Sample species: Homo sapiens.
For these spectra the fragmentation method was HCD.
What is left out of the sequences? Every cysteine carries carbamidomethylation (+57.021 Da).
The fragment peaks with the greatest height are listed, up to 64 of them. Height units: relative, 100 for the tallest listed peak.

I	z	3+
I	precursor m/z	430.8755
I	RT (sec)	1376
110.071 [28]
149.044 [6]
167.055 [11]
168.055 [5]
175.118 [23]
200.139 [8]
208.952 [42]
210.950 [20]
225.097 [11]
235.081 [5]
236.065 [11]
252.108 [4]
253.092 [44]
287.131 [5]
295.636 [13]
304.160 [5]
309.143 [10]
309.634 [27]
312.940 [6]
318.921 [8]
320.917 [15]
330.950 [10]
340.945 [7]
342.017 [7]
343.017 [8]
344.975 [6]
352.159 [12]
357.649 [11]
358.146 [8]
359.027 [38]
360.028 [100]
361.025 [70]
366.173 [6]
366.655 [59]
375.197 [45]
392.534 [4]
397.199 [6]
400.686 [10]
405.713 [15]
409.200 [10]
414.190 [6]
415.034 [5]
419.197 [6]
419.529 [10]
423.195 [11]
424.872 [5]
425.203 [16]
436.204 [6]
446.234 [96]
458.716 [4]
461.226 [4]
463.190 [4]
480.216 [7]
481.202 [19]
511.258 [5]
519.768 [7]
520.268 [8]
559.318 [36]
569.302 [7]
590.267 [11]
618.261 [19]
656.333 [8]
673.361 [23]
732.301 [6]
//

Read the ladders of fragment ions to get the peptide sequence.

The uncharged mass of the precursor at m/z 430.8755 (3+) is 1289.605 Da.

The y series goes from the C-terminus, and its starting value is water plus a proton (19.018):
y1 175.118: +156.100 = R
y2 304.160: +129.042 = E
y3 375.197: +71.037 = A
y4 446.234: +71.037 = A
y5 559.318: +113.084 = L/I
y6 673.361: +114.043 = N
Last y ion to whole peptide (MH+): 617.25 = a gap of unknown composition

b ladder as read from the N-terminus, with a proton (1.007) as the base:
b2 253.092: +252.085 = perhaps D + H (order unknown)
b3 352.159: +99.067 = V
b4 481.202: +129.043 = E
b5 618.261: +137.059 = H
b6 732.301: +114.040 = N

The steps fix [252.085 Da]VEHNLAAER, where a mass stands for residues that they leave open. Any L could be I.

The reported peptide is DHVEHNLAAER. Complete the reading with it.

DH weighs 252.086, for the gap of 252.085.
Whole peptide: calculated 1289.611 Da, measured 1289.605.

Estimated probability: 0.99
Marked peaks: 110.071 (immonium H), 175.118 (y1), 225.097 (a2), 235.081 (b2-H2O), 252.108 (internal HN), 253.092 (b2), 287.131 (y2-NH3), 304.160 (y2), 309.634 (b5++), 352.159 (b3), 357.649 (b6-H2O++), 358.146 (b6-NH3++), 366.173 (internal HVE), 366.655 (b6++), 375.197 (y3), 392.534 (y10+++), 397.199 (y7-NH3++), 405.713 (y7++), 414.190 (b7-H2O++), 423.195 (b7++), 424.872 (prec-H2O+++), 425.203 (prec-NH3+++), 446.234 (y4), 458.716 (b8++), 461.226 (y8-H2O++), 463.190 (b4-H2O), 480.216 (internal VEHN), 481.202 (b4), 511.258 (y9-NH3++), 519.768 (y9++), 520.268 (y9++ isotope), 559.318 (y5), 590.267 (a5), 618.261 (b5), 656.333 (y6-NH3), 673.361 (y6), 732.301 (b6)